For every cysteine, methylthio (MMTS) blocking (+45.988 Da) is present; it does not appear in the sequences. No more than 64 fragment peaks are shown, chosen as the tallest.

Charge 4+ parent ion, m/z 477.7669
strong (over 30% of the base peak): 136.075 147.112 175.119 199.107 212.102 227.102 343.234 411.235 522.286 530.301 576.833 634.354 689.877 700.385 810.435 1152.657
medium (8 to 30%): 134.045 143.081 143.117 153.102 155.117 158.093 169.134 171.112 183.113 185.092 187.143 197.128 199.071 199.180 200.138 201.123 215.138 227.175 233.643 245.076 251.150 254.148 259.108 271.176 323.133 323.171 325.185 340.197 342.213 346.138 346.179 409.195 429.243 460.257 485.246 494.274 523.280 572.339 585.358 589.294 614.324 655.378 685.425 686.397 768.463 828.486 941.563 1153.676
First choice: KAAASTPEPNLKDLEPVK
Reliability: 0.99
Mods: none; Calculated monoisotopic mass: 1907.0364 Da; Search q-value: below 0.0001; Protein: Actin cytoskeleton-regulatory complex protein SLA1 (SLA1, P32790); Protein positions: 813-830; Protein's organism: Saccharomyces cerevisiae; Order not fixed by the main ion series: K1-A2, P7-E8, P9-N10, L14-E15, P16-V17
Ions assigned: 143.081 -> internal AA | 147.112 -> y_1 | 169.134 -> internal PV-CO | 171.112 -> internal TP-CO | 183.113 -> b_2-NH3 | 197.128 -> internal PV | 199.107 -> internal TP | 200.138 -> b_2 | 212.102 -> internal PN | 227.102 -> internal PE | 254.148 -> b_3-NH3 | 271.176 -> b_3 | 325.185 -> b_4-NH3 | 342.213 -> b_4 | 343.234 -> y_3 | 411.235 -> b_5-H2O | 429.243 -> b_5 | 460.257 -> y_12³⁺ | 576.833 -> y_10²⁺ | 585.358 -> y_5 | 689.877 -> y_12²⁺ | 700.385 -> y_6 | 810.435 -> y_15-H2O²⁺ | 828.486 -> y_7 | 941.563 -> y_8 | 1152.657 -> y_10

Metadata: The sample material stems from Saccharomyces cerevisiae. Sample conditions: material: whole cell lysate, affinity pulldown eluate; medium: YPD; time: mid-exponential phase. Protein cleavage by trypsin. Instrument = Q Exactive.